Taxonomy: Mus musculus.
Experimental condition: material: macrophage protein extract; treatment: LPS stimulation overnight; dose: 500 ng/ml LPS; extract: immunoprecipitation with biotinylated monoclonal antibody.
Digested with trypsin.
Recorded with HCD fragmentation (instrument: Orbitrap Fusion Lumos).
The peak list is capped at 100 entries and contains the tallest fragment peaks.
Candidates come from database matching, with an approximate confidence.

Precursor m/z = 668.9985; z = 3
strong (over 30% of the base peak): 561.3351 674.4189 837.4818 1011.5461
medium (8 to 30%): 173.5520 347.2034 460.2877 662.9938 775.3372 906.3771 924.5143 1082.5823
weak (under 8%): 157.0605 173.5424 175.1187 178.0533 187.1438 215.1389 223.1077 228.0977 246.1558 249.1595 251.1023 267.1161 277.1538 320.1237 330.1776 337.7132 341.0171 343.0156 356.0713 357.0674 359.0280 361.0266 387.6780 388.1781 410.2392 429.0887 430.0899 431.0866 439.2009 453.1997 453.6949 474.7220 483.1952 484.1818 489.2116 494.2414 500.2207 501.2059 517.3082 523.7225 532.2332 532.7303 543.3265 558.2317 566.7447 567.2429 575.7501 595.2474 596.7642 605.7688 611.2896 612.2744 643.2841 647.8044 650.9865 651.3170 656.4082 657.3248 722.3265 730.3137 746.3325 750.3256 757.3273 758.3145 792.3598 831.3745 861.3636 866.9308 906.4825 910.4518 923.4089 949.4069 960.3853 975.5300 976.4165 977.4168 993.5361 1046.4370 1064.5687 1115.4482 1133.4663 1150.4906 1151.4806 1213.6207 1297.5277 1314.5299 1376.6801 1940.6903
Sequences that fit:
#1 (+57.02)-QSNNKYMASSYLTLTAR, favoured, 80%
#2 none of these, outside chance, 20%
Precursor neutral mass: 2003.974 Da
Fragment annotation: y1+ (175.1187) | internal LT-CO (187.1438) | internal LT (215.1389) | internal SY-CO (223.1077) | y2+ (246.1558) | internal YL-CO (249.1595) | internal SY (251.1023) | internal YL (277.1538) | y3-NH3+ (330.1776) | y6++ (337.7132) | y3+ (347.2034) | b6-H2O++ (387.6780) | b6-H2O++ isotope (388.1781) | y7-H2O++ (410.2392) | b7-H2O++ (453.1997) | b7-NH3++ (453.6949) | y4+ (460.2877) | b4-H2O+ (483.1952) | b4-NH3+ (484.1818) | b8-NH3++ (489.2116) | internal KYMA (494.2414) | b4+ (501.2059) | b9-H2O++ (532.2332) | b9-NH3++ (532.7303) | y5-H2O+ (543.3265) | y5+ (561.3351) | b10-H2O++ (575.7501) | b5-H2O+ (611.2896) | b5-NH3+ (612.2744) | y6-H2O+ (656.4082) | p-H2O+++ (662.9938) | y6+ (674.4189) | b6-NH3+ (775.3372) | b6+ (792.3598) | y7+ (837.4818) | y15++ (866.9308) | b7-NH3+ (906.3771) | y16++ (910.4518) | b7+ (923.4089) | y8+ (924.5143) | b8-NH3+ (977.4168) | y9-H2O+ (993.5361) | y9+ (1011.5461) | y10-H2O+ (1064.5687) | y10+ (1082.5823) | b10-H2O+ (1150.4906) | b10-NH3+ (1151.4806) | y11+ (1213.6207) | b11-NH3+ (1314.5299) | y12+ (1376.6801)